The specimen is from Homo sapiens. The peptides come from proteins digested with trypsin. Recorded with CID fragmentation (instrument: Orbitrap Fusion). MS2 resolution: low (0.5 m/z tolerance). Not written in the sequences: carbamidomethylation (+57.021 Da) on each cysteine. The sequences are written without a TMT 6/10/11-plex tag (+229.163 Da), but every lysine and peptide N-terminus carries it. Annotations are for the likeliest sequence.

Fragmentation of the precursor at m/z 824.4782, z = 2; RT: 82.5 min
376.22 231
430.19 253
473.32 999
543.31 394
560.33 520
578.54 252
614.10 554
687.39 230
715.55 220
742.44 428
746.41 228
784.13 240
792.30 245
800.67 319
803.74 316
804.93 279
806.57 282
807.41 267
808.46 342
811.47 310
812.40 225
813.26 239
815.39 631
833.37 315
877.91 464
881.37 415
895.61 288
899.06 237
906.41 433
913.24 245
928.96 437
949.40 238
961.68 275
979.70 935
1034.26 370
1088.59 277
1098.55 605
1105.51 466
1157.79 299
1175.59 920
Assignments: y1 +K 376.22, y2 +P 473.32, y3 +S 560.33, y5 +SV 746.41, y6 +C 906.41, y8 +AQ 1105.51, b2 +SL 430.19, b3 +L 543.31, b5 +AQ 742.44, b8 +CSV 1088.59, b9 +S 1175.59, p-H2O²⁺ 815.39
Matches:
1. SLLAQCSVSPK	99%
Modified residues: only the fixed ones
Formula: C66[13C]8H128N16[15N]2O21S
Error: -0.8 ppm
Intensity explained: 38%
Bond coverage: 7 of 10
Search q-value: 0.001
Source protein: Stabilin-1 (STAB1, Q9NY15)
Specificity: one end was not made by the enzyme
Order taken from the database: S1-L2, A4-Q5, S7-V8